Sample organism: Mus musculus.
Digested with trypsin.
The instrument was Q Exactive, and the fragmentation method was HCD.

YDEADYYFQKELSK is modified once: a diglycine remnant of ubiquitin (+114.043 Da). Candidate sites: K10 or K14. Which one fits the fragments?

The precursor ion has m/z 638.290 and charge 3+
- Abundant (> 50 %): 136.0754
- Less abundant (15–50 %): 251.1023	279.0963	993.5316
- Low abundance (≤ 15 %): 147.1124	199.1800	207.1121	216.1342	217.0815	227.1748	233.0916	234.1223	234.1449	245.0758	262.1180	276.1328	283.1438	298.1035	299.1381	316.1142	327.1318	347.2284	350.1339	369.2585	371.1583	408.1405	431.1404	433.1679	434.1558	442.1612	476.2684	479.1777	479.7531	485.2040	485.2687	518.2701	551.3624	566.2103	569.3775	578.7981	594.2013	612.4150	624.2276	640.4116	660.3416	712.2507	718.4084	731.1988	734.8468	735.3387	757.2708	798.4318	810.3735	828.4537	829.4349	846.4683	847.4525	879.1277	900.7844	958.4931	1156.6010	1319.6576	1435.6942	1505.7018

It is K10, and not K14, that fits y1+ at 147.1124, y2+ at 234.1449 and y4+ at 476.2684. The site is K10: YDEADYYFQK[GG]ELSK.

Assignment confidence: firm, 99%
Fragment assignments:
mz,ion
136.0754,imm. Y
147.1124,y1+
216.1342,y2-H2O+
217.0815,internal DE-CO
234.1449,y2+
245.0758,internal DE
251.1023,a2+
276.1328,internal FQ
279.0963,b2+
298.1035,internal DEA-H2O
299.1381,internal YY-CO
316.1142,internal DEA
327.1318,internal YY
347.2284,y3+
350.1339,internal ADY
408.1405,b3+
431.1404,internal DEAD
442.1612,internal DYY
476.2684,y4+
479.1777,b4+
485.2687,internal K[GG]EL
518.2701,internal FQK[GG]
566.2103,a5+
578.7981,y8++
594.2013,b5+
660.3416,y9++
718.4084,y5+
757.2708,b6+
828.4537,y6-H2O+
829.4349,y6-NH3+
846.4683,y6+
993.5316,y7+
1156.6010,y8+
1319.6576,y9+
1505.7018,y11+